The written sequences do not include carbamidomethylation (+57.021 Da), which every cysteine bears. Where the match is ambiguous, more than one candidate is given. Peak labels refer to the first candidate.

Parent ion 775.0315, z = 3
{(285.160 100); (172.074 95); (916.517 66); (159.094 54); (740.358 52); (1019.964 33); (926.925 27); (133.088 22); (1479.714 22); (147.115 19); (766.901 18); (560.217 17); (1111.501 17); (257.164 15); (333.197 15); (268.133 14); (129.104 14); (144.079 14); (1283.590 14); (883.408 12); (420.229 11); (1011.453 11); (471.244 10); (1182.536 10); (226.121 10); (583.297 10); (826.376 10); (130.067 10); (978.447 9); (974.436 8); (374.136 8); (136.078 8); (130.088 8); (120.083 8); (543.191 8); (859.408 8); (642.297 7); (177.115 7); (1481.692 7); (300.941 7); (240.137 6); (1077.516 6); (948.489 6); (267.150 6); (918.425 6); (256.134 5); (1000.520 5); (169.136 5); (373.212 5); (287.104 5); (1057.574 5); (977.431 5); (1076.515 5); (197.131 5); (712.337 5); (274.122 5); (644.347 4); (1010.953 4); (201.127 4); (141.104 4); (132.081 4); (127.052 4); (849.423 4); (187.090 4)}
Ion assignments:
  147.115 y1
  333.197 y2
  420.229 y3
  583.297 y4
  712.337 y5
  859.408 y6
  974.436 y7
  1111.501 y8
  1182.536 y9
  1283.590 y10
  642.297 y10^2
  1479.714 y12
  740.358 y12^2
  826.376 y14^2
  883.408 y15^2
  926.925 y16^2
  1019.964 y17^2
  1076.515 y18^2
  172.074 b2
  285.160 b3
  471.244 b4
  129.104 y1-H2O
  130.088 y1-NH3
  1010.953 y17-H2O^2
  1011.453 y17-NH3^2
  267.150 b3-H2O
  268.133 b3-NH3
  144.079 a2
  257.164 a3
  169.136 int(PV-CO)
  197.131 int(PV)
  201.127 int(VT)
  274.122 int(WS)
  287.104 int(NGD)
  374.136 int(SNGD)
  120.083 Imm-F
  136.078 Imm-Y
  159.094 Imm-W
Proposed peptides:
1. NGIWSNGDPVTAHDFEYSWK (high)
Theoretical neutral mass: 2322.0342 Da; Precursor mass error: +16.6 ppm; Share of listed intensity explained: 73%; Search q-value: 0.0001

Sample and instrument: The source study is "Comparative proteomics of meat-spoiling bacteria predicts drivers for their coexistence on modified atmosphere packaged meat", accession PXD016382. Recorded for this sample: material: bacterial cells; medium: meat simulation medium; time: exponential growth phase. The proteins were cleaved with trypsin. Acquisition: HCD on Q Exactive HF-X.